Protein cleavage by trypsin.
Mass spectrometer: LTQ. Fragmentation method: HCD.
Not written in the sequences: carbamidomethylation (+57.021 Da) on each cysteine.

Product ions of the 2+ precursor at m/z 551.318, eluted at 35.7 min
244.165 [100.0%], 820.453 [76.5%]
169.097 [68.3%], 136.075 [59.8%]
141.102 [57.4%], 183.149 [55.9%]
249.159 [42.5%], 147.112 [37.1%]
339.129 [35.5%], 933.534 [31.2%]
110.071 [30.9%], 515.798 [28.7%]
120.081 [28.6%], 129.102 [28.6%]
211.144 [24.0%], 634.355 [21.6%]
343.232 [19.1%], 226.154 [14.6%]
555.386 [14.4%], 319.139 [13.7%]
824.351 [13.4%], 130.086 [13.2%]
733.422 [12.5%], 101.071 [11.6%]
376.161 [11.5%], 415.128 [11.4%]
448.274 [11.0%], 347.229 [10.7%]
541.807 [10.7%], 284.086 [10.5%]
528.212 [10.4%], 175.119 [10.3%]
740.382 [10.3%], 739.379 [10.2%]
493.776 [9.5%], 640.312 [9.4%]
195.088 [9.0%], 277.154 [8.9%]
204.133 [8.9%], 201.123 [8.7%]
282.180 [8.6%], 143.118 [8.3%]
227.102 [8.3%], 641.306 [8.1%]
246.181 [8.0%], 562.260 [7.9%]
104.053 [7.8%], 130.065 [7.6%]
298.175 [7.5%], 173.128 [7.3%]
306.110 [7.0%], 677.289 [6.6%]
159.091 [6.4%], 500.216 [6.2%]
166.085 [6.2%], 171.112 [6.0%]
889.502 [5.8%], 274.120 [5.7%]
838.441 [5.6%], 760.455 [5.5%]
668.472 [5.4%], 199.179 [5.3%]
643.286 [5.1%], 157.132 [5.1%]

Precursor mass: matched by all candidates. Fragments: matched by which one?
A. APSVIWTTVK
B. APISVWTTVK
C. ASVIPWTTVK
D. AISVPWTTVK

Option B, APISVWTTVK.

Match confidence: very high, 99%
Fragment ions:
* 820.453 = y7
* 169.097 = b2
* 141.102 = a2
* 147.112 = y1
* 933.534 = y8
* 515.798 = y9^2
* 129.102 = y1-H2O
* 634.355 = y5
* 130.086 = y1-NH3
* 733.422 = y6
* 448.274 = y4
* 347.229 = y3
* 282.180 = b3
* 246.181 = y2
* 298.175 = int PIS
* 159.091 = W immonium
* 838.441 = b8-H2O